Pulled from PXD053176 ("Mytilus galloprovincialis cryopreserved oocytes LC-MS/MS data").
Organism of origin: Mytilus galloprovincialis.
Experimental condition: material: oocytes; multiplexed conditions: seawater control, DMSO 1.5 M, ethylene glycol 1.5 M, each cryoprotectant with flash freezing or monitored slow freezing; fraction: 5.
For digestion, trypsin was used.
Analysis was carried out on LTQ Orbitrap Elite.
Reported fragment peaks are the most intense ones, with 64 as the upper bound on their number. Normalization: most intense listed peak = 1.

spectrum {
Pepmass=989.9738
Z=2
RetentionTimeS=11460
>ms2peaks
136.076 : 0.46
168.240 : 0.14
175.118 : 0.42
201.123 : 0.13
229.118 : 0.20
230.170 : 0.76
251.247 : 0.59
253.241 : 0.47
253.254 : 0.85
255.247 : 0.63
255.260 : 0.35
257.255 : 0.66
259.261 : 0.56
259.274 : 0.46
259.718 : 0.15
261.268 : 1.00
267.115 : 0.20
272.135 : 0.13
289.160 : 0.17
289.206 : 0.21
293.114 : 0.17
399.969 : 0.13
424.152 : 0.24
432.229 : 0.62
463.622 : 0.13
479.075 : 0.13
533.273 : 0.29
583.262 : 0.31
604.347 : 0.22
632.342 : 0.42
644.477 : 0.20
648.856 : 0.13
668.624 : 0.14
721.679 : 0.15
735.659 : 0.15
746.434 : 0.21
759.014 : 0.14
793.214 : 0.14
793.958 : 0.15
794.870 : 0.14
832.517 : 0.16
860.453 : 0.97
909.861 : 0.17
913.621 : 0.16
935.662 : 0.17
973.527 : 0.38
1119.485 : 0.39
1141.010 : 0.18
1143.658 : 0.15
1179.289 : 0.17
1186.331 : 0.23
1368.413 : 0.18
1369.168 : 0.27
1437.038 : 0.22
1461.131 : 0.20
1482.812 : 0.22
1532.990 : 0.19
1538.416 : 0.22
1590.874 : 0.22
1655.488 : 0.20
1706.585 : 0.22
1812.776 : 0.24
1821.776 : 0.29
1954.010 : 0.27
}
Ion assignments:
136.076  imm. Y
175.118  y1
230.170  tag ion
272.135  y2-NH3
289.160  y2
289.206  a1
424.152  int. MYE
432.229  b2
533.273  b3
583.262  y4
604.347  a4
632.342  b4
860.453  b6
973.527  b7
1119.485  y8
Top hit: [+229.1629]-SDTVLDIMYEMYNR
Posterior probability: 99%
Mass error: -2.4 ppm; Matched intensity: 32%; Backbone bonds with an ion: 8 of 13; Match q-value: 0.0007; Neutral mass: 1977.933 Da; Residues whose order the peaks leave open: S1-D2, L5-D6, M8-E10, M11-Y12